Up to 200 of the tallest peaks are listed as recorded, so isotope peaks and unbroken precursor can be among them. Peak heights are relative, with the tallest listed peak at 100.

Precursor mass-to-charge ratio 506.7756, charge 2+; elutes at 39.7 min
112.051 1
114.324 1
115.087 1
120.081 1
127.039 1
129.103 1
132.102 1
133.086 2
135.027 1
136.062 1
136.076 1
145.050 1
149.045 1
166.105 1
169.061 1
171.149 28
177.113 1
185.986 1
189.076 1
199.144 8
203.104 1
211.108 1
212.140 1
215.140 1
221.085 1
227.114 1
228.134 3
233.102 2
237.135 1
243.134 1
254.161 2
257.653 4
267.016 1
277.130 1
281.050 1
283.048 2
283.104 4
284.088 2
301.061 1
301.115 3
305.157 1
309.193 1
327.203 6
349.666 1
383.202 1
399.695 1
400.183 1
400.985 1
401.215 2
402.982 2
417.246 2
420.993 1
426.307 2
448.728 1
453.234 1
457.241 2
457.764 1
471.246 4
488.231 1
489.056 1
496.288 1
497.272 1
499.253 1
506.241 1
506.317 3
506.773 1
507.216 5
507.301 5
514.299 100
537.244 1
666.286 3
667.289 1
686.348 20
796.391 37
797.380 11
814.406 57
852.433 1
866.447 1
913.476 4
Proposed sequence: VVQGDPREL [firm]
Modifications: none; Formula: C43H73N13O15; Share of listed intensity explained: 80%; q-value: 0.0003; Protein's organism: Homo sapiens; Precursor neutral mass: 1011.537 Da
Assigned peaks:
132.102	y1
417.246	y3
514.299	y4
257.653	y4++
686.348	y6
814.406	y7
913.476	y8
457.241	y8++
199.144	b2
327.203	b3
499.253	b5
243.134	y2-H2O
496.288	y4-H2O
497.272	y4-NH3
796.391	y7-H2O
797.380	y7-NH3
448.728	y8-NH3++
309.193	b3-H2O
171.149	a2
506.773	parent++
228.134	int(VQ)
254.161	int(PR)
301.115	int(QGD)
383.202	int(PRE)
400.183	int(VQGD)

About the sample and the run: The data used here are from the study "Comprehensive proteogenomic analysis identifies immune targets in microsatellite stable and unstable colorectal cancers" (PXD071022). Organism(s): Homo sapiens. Conditions of this sample: material: primary tumor tissue (colon); clinical group: colorectal adenocarcinoma; extract: HLA class I peptides (W6/32 immunoprecipitation). The peptides went into the measurement without being digested by a protease. The spectra were recorded on Orbitrap Ascend.